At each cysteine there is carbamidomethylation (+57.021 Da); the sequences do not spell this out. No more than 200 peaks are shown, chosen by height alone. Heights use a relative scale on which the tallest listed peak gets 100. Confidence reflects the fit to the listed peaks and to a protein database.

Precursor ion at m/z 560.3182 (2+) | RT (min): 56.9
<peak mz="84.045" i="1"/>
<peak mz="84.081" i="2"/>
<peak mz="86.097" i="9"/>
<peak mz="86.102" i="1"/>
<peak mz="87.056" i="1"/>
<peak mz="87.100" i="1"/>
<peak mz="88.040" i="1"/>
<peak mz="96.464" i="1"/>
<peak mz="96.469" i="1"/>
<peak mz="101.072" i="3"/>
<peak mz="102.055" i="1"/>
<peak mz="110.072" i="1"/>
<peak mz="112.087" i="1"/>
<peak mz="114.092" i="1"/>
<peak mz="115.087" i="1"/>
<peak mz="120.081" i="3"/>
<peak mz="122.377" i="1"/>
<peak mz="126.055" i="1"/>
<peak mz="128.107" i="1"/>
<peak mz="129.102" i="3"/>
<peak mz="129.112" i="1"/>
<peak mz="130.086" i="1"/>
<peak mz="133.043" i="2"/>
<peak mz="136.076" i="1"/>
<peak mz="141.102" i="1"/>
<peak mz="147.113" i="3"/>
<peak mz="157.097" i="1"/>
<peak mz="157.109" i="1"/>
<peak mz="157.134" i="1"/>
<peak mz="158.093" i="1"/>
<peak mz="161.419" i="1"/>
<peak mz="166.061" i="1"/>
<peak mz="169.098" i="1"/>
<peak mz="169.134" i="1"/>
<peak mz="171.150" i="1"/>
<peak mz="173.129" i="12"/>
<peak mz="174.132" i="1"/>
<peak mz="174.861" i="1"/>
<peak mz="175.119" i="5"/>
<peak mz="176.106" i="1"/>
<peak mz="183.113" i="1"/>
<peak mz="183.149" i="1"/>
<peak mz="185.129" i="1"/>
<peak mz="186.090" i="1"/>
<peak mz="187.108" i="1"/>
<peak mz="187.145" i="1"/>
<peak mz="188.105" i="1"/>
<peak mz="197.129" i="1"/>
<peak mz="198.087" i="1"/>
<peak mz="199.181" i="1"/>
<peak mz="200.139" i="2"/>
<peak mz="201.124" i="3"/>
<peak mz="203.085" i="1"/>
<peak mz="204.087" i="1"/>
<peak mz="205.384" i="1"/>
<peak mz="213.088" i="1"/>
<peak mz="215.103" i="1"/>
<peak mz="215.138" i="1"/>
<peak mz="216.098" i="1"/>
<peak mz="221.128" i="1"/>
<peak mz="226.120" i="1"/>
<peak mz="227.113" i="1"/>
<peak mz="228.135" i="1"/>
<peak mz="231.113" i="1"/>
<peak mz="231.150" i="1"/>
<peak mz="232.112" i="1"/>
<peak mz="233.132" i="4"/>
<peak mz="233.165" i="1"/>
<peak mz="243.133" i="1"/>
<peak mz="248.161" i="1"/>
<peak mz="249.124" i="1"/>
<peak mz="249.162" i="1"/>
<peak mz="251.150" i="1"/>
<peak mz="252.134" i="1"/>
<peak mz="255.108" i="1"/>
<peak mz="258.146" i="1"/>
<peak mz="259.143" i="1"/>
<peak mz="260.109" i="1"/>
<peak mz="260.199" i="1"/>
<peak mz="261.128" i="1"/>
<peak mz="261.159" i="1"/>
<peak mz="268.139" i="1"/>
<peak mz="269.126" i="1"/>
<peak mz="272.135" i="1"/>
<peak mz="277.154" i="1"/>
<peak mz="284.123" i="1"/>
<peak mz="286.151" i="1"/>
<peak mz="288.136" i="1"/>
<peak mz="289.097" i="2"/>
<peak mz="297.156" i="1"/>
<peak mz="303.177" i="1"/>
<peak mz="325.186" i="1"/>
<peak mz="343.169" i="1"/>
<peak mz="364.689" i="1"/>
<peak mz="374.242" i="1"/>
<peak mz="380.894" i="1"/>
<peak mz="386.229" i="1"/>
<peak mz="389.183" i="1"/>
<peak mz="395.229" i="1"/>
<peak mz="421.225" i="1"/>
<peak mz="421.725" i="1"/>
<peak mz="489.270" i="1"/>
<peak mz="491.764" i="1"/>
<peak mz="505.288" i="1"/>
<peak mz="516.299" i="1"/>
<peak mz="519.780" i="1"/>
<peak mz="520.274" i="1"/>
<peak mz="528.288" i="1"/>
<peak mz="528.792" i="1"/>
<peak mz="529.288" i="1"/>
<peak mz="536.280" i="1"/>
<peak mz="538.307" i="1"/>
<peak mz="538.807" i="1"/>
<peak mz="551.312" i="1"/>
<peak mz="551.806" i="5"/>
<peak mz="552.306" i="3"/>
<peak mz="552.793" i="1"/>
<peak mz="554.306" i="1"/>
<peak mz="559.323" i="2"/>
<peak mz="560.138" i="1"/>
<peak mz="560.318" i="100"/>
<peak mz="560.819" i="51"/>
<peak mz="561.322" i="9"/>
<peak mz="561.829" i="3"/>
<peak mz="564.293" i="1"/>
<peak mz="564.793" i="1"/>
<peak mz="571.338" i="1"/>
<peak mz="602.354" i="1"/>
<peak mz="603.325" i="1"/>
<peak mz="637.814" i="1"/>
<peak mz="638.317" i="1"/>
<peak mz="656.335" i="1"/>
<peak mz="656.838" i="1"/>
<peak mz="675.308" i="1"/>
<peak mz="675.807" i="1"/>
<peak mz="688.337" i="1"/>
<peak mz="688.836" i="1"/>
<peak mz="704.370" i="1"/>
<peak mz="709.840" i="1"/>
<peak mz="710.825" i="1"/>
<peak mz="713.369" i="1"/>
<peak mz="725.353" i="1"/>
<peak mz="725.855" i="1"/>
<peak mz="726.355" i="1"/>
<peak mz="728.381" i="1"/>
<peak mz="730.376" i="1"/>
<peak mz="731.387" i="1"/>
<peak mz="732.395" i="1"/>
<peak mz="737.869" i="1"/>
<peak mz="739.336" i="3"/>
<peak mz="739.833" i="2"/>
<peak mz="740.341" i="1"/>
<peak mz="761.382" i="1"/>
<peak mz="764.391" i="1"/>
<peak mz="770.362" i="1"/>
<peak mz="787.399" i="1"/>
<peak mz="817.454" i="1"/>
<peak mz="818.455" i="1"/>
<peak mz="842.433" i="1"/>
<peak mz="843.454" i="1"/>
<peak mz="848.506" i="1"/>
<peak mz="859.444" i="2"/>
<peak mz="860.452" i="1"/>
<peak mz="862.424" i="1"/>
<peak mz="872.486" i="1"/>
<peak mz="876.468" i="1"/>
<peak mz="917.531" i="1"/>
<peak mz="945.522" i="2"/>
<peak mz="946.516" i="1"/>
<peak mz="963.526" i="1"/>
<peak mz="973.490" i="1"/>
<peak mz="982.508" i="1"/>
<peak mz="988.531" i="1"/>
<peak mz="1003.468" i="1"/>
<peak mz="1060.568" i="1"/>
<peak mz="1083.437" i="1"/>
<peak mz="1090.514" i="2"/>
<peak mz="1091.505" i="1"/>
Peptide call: RDAIFTLQR
Estimated probability: 98%
Modified residues: none; Elemental formula: C49H82N16O14; Theoretical neutral mass: 1118.6196 Da; Precursor mass error: +2.0 ppm; Explained intensity: 61%; Bond coverage: 7 of 8; Protein match: Fibronectin type-III domain-containing protein (WBGene00107389, A0A8R1UDF7); Protein positions: 4165-4173; Protein's organism: Pristionchus pacificus; Neutral mass: 1118.622 Da; Order not shown by the fragments: I4-F5
Explained peaks:
* 84.045 = imm. Q-NH3
* 86.097 = imm. L/I
* 87.100 = imm. L/I+i
* 88.040 = imm. D
* 101.072 = imm. Q
* 112.087 = imm. R-NH3
* 120.081 = imm. F
* 157.109 = y(1)-H2O
* 158.093 = y(1)-NH3
* 175.119 = y(1)
* 255.108 = b(2)-NH3
* 272.135 = b(2)
* 286.151 = y(2)-NH3
* 303.177 = y(2)
* 343.169 = b(3)
* 551.312 = prec-H2O(2+)
* 551.806 = prec-NH3(2+)
* 552.306 = prec-NH3(2+)+i
* 560.318 = prec(2+)
* 560.819 = prec(2+)+i
* 561.322 = prec(2+)+2i
* 603.325 = b(5)
* 704.370 = b(6)
* 817.454 = b(7)
* 818.455 = b(7)+i
* 848.506 = y(7)
* 945.522 = b(8)
* 963.526 = y(8)

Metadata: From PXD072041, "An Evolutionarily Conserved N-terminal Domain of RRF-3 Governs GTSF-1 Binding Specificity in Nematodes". Organisms in this study: Caenorhabditis briggsae and Pristionchus pacificus. Sample details: material: whole animals (gravid adults); genotype: wild type; treatment: IgG control (rabbit IgG); time: adult; extract: immunoprecipitation. The enzyme used for digestion was trypsin. Fragmentation: HCD; instrument: Q Exactive Plus.